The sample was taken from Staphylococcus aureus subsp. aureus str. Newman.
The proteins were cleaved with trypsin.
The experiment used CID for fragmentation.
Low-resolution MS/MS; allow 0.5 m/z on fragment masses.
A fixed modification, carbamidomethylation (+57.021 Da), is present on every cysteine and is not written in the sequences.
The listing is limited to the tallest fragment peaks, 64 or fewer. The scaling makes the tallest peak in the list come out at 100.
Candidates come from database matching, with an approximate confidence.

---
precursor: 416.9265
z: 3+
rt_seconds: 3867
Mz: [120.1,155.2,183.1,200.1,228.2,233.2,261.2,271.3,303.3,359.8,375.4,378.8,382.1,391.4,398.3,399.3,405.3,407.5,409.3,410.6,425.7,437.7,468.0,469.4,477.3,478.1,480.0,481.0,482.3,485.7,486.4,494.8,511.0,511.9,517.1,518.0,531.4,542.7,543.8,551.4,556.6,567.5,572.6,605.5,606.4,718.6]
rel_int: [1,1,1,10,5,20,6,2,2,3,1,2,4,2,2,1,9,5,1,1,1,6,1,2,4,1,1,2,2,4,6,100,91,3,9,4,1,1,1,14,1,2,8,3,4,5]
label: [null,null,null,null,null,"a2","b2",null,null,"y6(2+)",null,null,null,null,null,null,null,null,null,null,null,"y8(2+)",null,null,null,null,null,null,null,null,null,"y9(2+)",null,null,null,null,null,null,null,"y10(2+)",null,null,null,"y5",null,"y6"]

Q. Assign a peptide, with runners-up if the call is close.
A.
#1 FINGVLSNIK(+8)K(+8), very strong